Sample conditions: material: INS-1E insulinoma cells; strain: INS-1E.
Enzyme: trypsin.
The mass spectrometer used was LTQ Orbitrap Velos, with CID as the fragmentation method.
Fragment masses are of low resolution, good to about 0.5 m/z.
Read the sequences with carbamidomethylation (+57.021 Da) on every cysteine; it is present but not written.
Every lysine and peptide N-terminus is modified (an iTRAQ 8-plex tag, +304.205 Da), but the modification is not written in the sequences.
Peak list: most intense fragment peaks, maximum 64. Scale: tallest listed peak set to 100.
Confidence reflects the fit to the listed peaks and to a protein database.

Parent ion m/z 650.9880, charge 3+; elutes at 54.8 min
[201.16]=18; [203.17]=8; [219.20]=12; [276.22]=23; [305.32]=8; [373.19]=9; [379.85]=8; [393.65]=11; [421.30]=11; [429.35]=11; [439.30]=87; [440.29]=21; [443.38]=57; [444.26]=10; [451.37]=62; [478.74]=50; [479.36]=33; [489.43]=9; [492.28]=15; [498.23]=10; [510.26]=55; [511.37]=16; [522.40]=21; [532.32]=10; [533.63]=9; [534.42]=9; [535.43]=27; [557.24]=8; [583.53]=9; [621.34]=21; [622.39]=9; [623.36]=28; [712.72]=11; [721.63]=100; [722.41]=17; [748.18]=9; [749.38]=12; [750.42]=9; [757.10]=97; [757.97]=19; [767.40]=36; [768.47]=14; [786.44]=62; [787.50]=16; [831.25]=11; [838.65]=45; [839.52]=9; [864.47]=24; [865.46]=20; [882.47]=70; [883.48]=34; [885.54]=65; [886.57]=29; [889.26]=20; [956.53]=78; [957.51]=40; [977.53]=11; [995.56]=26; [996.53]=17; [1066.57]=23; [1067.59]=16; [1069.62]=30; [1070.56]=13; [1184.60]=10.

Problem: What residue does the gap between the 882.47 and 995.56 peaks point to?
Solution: The two peaks differ by 113.09; this matches leucine or isoleucine (L/I), residue mass 113.08.

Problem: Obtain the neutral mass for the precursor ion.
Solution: 1949.942 Da [(m/z − 1.00728) × 3].

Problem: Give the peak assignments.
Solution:
m/z 721.63: b10(2+)
m/z 757.10: b11(2+)
m/z 439.30: y3
m/z 956.53: b6
m/z 882.47: y7
m/z 885.54: b5
m/z 786.44: b4
m/z 443.38: b5(2+)
m/z 510.26: y4
m/z 838.65: b12(2+)
m/z 957.51: b6 isotope
m/z 767.40: y6
m/z 883.48: y7 isotope
m/z 1069.62: b7
m/z 886.57: b5 isotope
m/z 623.36: b3
m/z 535.43: b7(2+)
m/z 995.56: y8
m/z 864.47: y7-H2O
m/z 276.22: y2
m/z 1066.57: y9
m/z 621.34: y5-H2O
m/z 440.29: y3 isotope
m/z 889.26: b13(2+)
m/z 996.53: y8 isotope
m/z 511.37: y4 isotope
m/z 787.50: b4 isotope
m/z 1067.59: y9 isotope
m/z 492.28: y4-H2O
m/z 768.47: y6 isotope
m/z 1070.56: b7 isotope
m/z 749.38: y6-H2O
m/z 421.30: y3-H2O
m/z 977.53: y8-H2O
m/z 1184.60: b8
m/z 498.23: y8(2+)
m/z 489.43: y8-H2O(2+)
m/z 622.39: y5-H2O isotope
m/z 583.53: y10(2+)

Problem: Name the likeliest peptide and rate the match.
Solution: TGCYVALDQEAYTR, secure

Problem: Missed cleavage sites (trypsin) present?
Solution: Zero missed sites.

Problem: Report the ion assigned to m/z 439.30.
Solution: m/z 439.30 is due to y3, that is, the last 3 residues (YTR), charge 1+.

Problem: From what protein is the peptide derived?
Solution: Arachidonate--CoA ligase (Slc27a4, A6JTS4, Rattus norvegicus), residues 622 to 635.